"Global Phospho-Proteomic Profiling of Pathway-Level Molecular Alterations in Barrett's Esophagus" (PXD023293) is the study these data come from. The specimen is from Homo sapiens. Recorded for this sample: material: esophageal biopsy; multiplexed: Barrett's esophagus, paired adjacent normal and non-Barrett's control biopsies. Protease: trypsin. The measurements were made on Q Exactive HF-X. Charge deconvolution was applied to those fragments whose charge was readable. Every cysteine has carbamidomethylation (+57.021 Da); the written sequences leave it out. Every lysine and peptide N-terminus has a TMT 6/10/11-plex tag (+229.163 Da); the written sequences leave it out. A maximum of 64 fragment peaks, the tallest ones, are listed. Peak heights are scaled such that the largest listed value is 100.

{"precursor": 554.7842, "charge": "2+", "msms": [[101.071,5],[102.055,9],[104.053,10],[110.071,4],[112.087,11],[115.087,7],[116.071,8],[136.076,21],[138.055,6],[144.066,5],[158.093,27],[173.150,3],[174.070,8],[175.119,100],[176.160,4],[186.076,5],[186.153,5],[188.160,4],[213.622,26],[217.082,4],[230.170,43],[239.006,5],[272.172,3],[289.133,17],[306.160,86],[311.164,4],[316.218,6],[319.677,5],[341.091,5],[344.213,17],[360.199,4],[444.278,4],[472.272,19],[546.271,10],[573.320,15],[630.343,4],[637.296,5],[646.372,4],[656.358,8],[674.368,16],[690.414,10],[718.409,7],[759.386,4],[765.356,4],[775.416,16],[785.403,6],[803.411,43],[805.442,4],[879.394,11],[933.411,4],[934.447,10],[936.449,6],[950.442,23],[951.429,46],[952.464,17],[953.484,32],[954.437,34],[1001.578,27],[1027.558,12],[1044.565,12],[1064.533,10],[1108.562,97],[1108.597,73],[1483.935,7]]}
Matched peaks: 175.119 [y1] | 306.160 [y2] | 637.296 [y5] | 765.356 [y6] | 344.213 [b1] | 472.272 [b2] | 573.320 [b3] | 674.368 [b4] | 803.411 [b5] | 934.447 [b6] | 158.093 [y1-NH3] | 289.133 [y2-NH3] | 656.358 [b4-H2O] | 785.403 [b5-H2O] | 316.218 [a1] | 444.278 [a2] | 646.372 [a4] | 775.416 [a5] | 546.271 [prec-NH3 2+] | 1108.562 [prec] | 101.071 [imm. Q] | 102.055 [imm. E] | 104.053 [imm. M] | 112.087 [imm. R-NH3] | 230.170 [cleaved tag]
Best match: NQTTEMR
Confidence: 0.99
Modified residues: only the fixed ones | Formula: C41[13C]4H78N13[15N]O16S | Calculated mass: 1107.5545 Da | Mass error: -0.6 ppm | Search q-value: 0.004 | Species: Homo sapiens | Order not fixed by the main ion series: none